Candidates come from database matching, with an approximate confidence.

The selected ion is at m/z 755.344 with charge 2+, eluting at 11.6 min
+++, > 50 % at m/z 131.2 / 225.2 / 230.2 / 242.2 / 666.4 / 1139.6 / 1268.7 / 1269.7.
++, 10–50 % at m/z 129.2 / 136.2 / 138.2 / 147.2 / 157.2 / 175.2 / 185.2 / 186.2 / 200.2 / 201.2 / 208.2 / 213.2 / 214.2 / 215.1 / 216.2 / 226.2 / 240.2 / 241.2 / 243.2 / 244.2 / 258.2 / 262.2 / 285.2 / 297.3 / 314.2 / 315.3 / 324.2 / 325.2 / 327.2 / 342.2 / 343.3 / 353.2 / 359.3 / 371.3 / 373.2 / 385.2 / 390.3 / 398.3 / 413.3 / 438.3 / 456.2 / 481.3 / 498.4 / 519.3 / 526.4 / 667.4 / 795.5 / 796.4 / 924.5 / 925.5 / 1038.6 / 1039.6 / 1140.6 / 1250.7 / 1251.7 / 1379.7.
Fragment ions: y1 +R 175.2, y2 +S 262.2, y3 +Q 390.3, y4 +E 519.3, y5 +F 666.4, y6 +E 795.5, y6 2+ 398.3, y7 +E 924.5, y8 +N 1038.6, y9 +T 1139.6, y10 +E 1268.7, b2 +LQ 242.2, b3 +E 371.3, y1-H2O 157.2, y3-NH3 373.2, y10-NH3 1251.7, b2-NH3 225.2, b3-H2O 353.2, a2 214.2, a3 343.3, y5 isotope 667.4, y6 isotope 796.4, y7 isotope 925.5, y8 isotope 1039.6, y9 isotope 1140.6, y10 isotope 1269.7
ID: LQETNEEFEQSR (0.99)
PTMs: none
Calculated mass: 1508.6743 Da
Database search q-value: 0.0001
Source protein: Structural maintenance of chromosomes protein (LOC411589, A0A7M7M0J9)
Precursor neutral mass: 1508.673 Da
Order taken from the database: L1-Q2

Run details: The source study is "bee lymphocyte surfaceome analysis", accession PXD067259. The specimen is from Apis mellifera. Sample conditions: material: hemocytes; extract: cell-surface tryptic shaving peptides. For digestion, trypsin was used. The instrument in this experiment was Orbitrap Exploris 240; ions were fragmented by HCD. MS2 resolution: low (0.5 m/z tolerance).